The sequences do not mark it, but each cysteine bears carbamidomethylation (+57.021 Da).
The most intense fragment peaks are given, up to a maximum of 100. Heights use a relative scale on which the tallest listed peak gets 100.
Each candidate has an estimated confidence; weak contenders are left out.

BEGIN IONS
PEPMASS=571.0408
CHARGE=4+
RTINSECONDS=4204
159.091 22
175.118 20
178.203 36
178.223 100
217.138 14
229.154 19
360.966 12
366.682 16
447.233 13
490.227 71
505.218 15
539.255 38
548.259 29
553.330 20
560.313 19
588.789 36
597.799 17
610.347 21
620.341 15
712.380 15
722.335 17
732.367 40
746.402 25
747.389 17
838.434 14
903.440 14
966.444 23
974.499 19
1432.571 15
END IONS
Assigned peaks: y1+ 175.118 | a2+ 217.138 | y5++ 366.682 | y4+ 490.227 | b9-H2O++ 539.255 | b9++ 548.259 | b10-H2O++ 588.789 | b10++ 597.799 | y5+ 732.367 | y7+ 974.499
Peptide call: MLHNHFDLSVIELK[GG]AEDR (confidence 0.90)
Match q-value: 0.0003
Source protein: Cell division control protein 45 homolog (CDC45, O75419)
Residues: 537-554
Organism: Homo sapiens
Stretches of unproven order: M1-S9, E12-L13, A15-D17

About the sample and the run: The origin of the sample is Homo sapiens. Sample conditions: strain: HEK293T; material: cells; genotype: mysterin wild type overexpression; extract: K-ε-GG ubiquitin remnant peptide enrichment. Digestion of the proteins employed trypsin. The measurements used Orbitrap Fusion Lumos as the mass spectrometer and HCD for fragmentation.